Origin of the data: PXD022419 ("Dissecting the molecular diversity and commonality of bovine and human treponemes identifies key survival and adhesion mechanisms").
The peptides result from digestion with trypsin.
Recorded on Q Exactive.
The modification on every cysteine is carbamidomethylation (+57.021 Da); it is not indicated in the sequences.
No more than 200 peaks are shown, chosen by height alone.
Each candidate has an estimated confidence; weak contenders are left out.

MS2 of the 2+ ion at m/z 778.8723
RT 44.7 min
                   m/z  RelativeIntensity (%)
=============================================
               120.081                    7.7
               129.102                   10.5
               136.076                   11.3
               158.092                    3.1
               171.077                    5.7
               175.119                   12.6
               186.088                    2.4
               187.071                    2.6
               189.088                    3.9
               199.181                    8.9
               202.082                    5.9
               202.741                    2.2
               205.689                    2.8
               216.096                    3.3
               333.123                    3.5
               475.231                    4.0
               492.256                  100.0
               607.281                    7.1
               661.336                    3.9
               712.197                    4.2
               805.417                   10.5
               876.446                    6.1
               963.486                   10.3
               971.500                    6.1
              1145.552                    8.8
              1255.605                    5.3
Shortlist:
1. STNSGFSAVVDPYGR [99%]
Explained intensity: 76% | Backbone bonds with an ion: 7 of 14 | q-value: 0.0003 | From protein: Apolipoprotein N-acyltransferase (lnt, S5ZNK4) | Location: 453-467
Peak labels: 492.256 (y4); 175.119 (y1); 136.076 (imm Y); 805.417 (y7); 963.486 (y9); 120.081 (imm F); 607.281 (y5); 876.446 (y8); 202.082 (internal NS); 171.077 (b2-H2O); 475.231 (y4-NH3); 189.088 (b2); 216.096 (internal TN); 158.092 (y1-NH3)